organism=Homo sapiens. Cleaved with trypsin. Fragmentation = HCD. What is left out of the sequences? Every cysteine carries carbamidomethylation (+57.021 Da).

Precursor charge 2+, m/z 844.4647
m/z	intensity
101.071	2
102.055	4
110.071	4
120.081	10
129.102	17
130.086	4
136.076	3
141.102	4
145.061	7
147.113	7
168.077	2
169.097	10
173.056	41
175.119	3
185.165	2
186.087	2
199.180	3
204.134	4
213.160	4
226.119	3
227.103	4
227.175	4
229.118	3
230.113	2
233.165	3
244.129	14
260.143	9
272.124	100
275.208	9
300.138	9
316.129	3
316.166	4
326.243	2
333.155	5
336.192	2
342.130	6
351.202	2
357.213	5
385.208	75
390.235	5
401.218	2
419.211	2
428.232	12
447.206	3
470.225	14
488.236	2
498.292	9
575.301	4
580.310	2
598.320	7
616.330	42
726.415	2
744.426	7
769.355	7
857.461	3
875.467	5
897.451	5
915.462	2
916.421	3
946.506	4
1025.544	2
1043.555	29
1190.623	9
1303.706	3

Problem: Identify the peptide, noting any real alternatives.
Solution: [+43.0058]-EVLLFPAMKPEDKK, 99%

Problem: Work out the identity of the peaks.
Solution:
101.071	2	?
102.055	4	imm(E)
110.071	4	?
120.081	10	imm(F)
129.102	17	y1-18
130.086	4	y1-17
136.076	3	?
141.102	4	int PA-28
145.061	7	a1
147.113	7	y1
168.077	2	?
169.097	10	int PA
173.056	41	b1
175.119	3	?
185.165	2	int VL-28
186.087	2	?
199.180	3	int LL-28
204.134	4	?
213.160	4	int VL
226.119	3	?
227.103	4	int PE
227.175	4	int LL
229.118	3	?
230.113	2	?
233.165	3	?
244.129	14	a2
260.143	9	int MK
272.124	100	b2
275.208	9	y2
300.138	9	int PAM
316.129	3	?
316.166	4	int FPA
326.243	2	int VLL
333.155	5	?
336.192	2	?
342.130	6	int PED
351.202	2	?
357.213	5	a3
385.208	75	b3
390.235	5	y3
401.218	2	?
419.211	2	?
428.232	12	int PAMK
447.206	3	int FPAM
470.225	14	int KPED
488.236	2	?
498.292	9	b4
575.301	4	?
580.310	2	?
598.320	7	y5-18
616.330	42	y5
726.415	2	y6-18
744.426	7	y6
769.355	7	?
857.461	3	y7-18
875.467	5	y7
897.451	5	?
915.462	2	?
916.421	3	?
946.506	4	y8
1025.544	2	y9-18
1043.555	29	y9
1190.623	9	y10
1303.706	3	y11